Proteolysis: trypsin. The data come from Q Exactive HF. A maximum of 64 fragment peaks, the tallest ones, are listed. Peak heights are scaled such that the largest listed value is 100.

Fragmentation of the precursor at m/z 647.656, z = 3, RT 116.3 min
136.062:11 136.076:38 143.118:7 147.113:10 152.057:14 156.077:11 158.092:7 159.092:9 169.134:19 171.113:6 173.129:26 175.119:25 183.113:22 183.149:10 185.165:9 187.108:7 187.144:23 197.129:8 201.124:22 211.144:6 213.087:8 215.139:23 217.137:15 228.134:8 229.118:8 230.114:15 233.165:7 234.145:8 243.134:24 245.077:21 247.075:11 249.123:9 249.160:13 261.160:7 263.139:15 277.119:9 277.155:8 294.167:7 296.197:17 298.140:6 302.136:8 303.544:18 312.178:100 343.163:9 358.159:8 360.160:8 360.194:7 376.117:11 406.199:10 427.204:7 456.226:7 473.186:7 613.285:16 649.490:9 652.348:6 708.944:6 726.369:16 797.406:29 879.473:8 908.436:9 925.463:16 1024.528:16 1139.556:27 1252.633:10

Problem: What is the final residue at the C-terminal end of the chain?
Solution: Arginine (R)

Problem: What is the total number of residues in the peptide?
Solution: 16 residues.

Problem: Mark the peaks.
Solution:
m/z 175.119: y1 +R
m/z 312.178: y2 +H
m/z 427.204: y3 +D
m/z 613.285: y4 +W
m/z 726.369: y5 +L
m/z 797.406: y6 +A
m/z 925.463: y7 +Q
m/z 1024.528: y8 +V
m/z 1139.556: y9 +D
m/z 1252.633: y10 +I
m/z 201.124: b2 +VT
m/z 158.092: y1-17
m/z 294.167: y2-18
m/z 298.140: y4-18(2+)
m/z 908.436: y7-17
m/z 183.113: b2-18
m/z 296.197: b3-18
m/z 173.129: a2
m/z 187.144: int. TL-28
m/z 197.129: int. TL-18
m/z 215.139: int. TL
m/z 228.134: int. VQ
m/z 229.118: int. ID
m/z 243.134: int. EI
m/z 245.077: int. DE
m/z 247.075: int. MD
m/z 343.163: int. DVQ
m/z 358.159: int. DEI
m/z 360.160: int. LMD
m/z 376.117: int. MDE
m/z 473.186: int. DEID
m/z 159.092: imm W

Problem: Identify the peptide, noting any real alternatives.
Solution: VTLMDEIDVQALWDHR
P(correct): 0.99

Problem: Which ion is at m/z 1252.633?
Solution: Identity of m/z 1252.633: y10 - the last 10 residues (IDVQALWDHR), charge 1+.

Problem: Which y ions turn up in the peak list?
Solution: y1, y2, y3, y4, y5, y6, y7, y8, y9 and y10.